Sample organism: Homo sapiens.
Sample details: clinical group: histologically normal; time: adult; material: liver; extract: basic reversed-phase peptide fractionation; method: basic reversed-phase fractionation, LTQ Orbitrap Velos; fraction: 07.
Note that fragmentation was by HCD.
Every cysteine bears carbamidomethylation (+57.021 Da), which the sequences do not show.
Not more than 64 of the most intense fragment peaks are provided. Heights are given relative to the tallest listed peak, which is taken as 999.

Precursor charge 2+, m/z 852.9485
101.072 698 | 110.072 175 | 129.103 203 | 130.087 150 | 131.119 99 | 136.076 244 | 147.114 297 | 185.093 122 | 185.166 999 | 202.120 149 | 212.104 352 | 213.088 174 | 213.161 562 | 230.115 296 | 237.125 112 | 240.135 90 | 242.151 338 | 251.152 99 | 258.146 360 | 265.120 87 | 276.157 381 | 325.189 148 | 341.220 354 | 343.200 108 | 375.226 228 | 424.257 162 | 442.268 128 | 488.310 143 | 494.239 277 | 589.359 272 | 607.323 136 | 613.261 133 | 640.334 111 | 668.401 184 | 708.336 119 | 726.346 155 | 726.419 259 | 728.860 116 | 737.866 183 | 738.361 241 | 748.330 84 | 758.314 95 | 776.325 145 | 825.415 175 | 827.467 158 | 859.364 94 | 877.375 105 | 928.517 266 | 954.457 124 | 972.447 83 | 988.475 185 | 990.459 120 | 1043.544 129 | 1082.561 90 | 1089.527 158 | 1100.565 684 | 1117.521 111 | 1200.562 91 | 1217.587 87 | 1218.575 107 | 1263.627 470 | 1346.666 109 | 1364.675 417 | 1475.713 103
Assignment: VLQTYGDTTHTLVEK
Chance of being right: 99%
Other contenders: nothing close
Theoretical neutral mass: 1703.8730 Da
Source protein: 4-hydroxyphenylpyruvate dioxygenase (HPD, P32754)
Measured neutral mass: 1703.882 Da
Annotated peaks: imm. Q (101.072), imm. H (110.072), y1-H2O (129.103), y1-NH3 (130.087), imm. Y (136.076), y1 (147.114), a2 (185.166), int QT-CO (202.120), int QT-H2O (212.104), b2 (213.161), int QT (230.115), int TY-CO (237.125), int LQ (242.151), y2-H2O (258.146), int TY (265.120), y2 (276.157), int LQT-H2O (325.189), b3 (341.220), int LQT (343.200), y3 (375.226), b4-H2O (424.257), b4 (442.268), y4 (488.310), y5 (589.359), y6 (726.419), y13-H2O++ (737.866), y13-NH3++ (738.361), y7 (827.467), y8 (928.517), y9 (1043.544), y10-H2O (1082.561), y10 (1100.565), b11-NH3 (1200.562), b11 (1217.587), y11 (1263.627), y12-H2O (1346.666), y12 (1364.675), y13-NH3 (1475.713)